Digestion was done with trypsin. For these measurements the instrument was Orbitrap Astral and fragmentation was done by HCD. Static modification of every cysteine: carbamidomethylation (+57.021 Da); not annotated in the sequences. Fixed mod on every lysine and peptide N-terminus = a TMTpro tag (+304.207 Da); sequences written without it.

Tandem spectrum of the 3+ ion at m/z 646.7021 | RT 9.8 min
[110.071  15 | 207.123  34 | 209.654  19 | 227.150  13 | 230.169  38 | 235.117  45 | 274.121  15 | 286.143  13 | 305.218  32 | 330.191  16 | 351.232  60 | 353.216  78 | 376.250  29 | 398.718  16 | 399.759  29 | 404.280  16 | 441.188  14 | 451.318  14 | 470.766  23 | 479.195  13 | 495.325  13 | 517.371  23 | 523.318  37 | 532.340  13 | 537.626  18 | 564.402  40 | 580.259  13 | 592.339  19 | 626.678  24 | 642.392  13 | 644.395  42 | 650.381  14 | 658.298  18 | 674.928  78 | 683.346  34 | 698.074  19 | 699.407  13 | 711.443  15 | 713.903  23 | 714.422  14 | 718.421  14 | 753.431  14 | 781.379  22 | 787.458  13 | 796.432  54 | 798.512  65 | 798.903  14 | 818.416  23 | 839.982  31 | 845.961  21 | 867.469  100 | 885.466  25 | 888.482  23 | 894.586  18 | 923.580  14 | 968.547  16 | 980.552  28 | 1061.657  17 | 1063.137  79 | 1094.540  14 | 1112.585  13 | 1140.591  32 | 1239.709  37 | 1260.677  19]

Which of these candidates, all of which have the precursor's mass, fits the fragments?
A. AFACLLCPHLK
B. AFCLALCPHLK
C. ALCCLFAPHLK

Result: B, AFCLALCPHLK. Per candidate, the matched b and y ions number 10 for A, 12 for B and 7 for C.

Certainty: very strong
Peak identities:
110.071  imm H
351.232  y3++
376.250  b1
399.759  y4++
451.318  y1
495.325  a2
523.318  b2
564.402  y2
683.346  b3
796.432  b4
798.512  y4
867.469  b5
980.552  b6
1112.585  a7
1140.591  b7